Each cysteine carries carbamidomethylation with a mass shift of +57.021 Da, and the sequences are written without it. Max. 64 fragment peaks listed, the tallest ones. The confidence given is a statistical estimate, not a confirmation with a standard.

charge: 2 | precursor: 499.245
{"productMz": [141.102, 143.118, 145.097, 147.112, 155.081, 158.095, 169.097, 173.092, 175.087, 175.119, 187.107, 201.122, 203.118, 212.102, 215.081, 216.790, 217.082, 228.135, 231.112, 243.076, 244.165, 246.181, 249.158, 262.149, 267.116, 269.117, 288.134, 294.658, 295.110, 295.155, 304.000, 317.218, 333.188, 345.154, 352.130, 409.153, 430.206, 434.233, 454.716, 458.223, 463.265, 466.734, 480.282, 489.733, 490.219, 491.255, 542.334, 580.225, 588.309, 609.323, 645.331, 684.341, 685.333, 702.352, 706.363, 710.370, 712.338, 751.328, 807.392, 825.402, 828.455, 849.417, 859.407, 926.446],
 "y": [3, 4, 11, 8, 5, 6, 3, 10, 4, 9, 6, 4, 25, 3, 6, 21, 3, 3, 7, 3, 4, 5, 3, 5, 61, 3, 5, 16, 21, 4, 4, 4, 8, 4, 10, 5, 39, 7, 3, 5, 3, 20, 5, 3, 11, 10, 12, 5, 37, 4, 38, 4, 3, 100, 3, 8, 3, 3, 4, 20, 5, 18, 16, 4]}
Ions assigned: 147.11 [y1], 246.18 [y2], 317.22 [y3], 480.28 [y4], 609.32 [y5], 710.37 [y6], 825.40 [y7], 926.45 [y8], 173.09 [b2], 807.39 [y7-H2O], 454.72 [y8-H2O^2+], 155.08 [b2-H2O], 145.10 [a2]
What it could be: {"ATDTEYAVK": "90%"}
Molecular formula: C43H68N10O17 | Bonds covered: 8 of 8 | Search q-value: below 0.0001 | Residues whose order the peaks leave open: none

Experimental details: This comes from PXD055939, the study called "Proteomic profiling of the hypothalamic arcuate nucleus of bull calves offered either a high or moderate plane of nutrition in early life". The sample was obtained from Bos taurus. Sample details: material: hypothalamic arcuate nucleus. The proteins underwent trypsin digestion. Spectra were acquired by HCD fragmentation; the instrument was Q Exactive HF.